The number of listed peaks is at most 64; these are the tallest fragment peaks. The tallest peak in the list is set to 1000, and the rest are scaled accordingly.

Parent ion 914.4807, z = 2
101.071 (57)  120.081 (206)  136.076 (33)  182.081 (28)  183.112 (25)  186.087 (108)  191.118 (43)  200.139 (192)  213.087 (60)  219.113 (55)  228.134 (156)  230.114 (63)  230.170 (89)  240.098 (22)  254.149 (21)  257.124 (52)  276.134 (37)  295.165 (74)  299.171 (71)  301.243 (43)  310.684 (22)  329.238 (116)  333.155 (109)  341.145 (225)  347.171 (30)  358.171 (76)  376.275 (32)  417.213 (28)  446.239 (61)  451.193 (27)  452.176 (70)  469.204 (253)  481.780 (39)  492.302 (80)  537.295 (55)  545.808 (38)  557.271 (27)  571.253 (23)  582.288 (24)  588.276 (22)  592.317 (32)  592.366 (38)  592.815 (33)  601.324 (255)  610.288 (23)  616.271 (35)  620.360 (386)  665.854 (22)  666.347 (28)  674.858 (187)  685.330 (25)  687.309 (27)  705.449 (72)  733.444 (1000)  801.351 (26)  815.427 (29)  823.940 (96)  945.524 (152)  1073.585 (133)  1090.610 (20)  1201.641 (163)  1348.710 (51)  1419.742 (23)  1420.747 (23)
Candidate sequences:
1. (+229.16)-VYQLPDQQFANLY	99%
PTMs: a TMT 6/10/11-plex tag on the N-terminus
Molecular formula: C83[13C]4H127N18[15N]O24
Matched intensity: 76%
Cleavages seen: 11 of 12
Cleavage: one end was not made by the enzyme
Order not fixed by the main ion series: P5-D6
Assignments: y1+ at 182.081, y2+ at 295.165, b1+ at 329.238, b2+ at 492.302, b3+ at 620.360, b4+ at 733.444, b6+ at 945.524, b7+ at 1073.585, b8+ at 1201.641, b9+ at 1348.710, b10+ at 1419.742, y5-NH3+ at 610.288, a1+ at 301.243, a3+ at 592.366, a4+ at 705.449, internal AN at 186.087, internal FA-CO at 191.118, internal NL-CO at 200.139, internal PD at 213.087, internal FA at 219.113, internal NL at 228.134, internal QQ at 257.124, internal QF at 276.134, internal ANL at 299.171, internal FAN at 333.155, internal PDQ at 341.145, internal QFA at 347.171, internal FANL at 446.239, internal PDQQ at 469.204, internal PDQQF at 616.271, internal PDQQFA at 687.309, Q immonium at 101.071, F immonium at 120.081, Y immonium at 136.076, tag ion at 230.170, b10+ isotope at 1420.747

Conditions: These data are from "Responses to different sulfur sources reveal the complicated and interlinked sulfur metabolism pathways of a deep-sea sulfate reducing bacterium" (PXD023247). Source organism: Oceanidesulfovibrio marinus. The sample: run type: fraction series; strain: CS1; material: cells. The protein sample was treated with trypsin for digestion. Spectra were acquired by HCD fragmentation; the instrument was Q Exactive Plus.